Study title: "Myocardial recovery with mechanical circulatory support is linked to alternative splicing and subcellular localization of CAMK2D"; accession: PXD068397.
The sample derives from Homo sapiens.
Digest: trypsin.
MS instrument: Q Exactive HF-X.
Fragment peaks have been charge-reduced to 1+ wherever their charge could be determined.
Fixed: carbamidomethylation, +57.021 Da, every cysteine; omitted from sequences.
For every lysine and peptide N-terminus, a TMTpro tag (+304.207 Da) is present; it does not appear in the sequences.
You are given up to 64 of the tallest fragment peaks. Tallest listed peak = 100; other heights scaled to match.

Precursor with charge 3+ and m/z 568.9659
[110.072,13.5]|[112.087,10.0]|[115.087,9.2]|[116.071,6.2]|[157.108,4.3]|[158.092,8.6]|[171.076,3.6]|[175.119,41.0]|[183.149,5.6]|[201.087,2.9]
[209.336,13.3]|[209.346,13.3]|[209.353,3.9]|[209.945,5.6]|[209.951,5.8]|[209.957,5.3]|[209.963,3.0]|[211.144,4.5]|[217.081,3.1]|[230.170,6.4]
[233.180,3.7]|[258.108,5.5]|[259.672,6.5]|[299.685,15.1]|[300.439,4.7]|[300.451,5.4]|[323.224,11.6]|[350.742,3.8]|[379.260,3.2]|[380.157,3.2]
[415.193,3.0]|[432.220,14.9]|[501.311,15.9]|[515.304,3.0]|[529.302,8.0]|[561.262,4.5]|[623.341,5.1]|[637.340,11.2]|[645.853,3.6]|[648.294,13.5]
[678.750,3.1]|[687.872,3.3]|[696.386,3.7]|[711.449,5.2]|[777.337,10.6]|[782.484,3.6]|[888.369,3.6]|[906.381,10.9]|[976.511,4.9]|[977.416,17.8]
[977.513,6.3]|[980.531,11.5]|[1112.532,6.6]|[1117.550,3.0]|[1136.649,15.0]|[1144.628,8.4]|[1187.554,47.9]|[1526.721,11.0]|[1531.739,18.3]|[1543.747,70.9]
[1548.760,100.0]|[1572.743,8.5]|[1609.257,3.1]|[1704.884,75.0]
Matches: {"GRPLAEESEQER": "99%"}
PTMs: only the fixed ones
Mass error: -0.3 ppm
Backbone bonds with an ion: 8 of 11
From protein: Solute carrier family 35 member F6 (SLC35F6, Q8N357)
Protein positions: 347-358
Stretches of unproven order: G1-R2, P3-L4, Q10-E11
What each peak is:
ion	m/z
immonium R-NH3	112.087
y_1-H2O	157.108
y_1-NH3	158.092
y_1	175.119
b_2++	259.672
b_3-NH3++	299.685
y_3-NH3	415.193
y_3	432.220
b_2-NH3	501.311
b_7++	529.302
y_4	561.262
b_9++	637.340
y_5	648.294
b_4-NH3	711.449
y_6	777.337
b_5-NH3	782.484
y_7-H2O	888.369
y_7	906.381
y_8	977.416
b_8	1144.628
y_10	1187.554
p	1704.884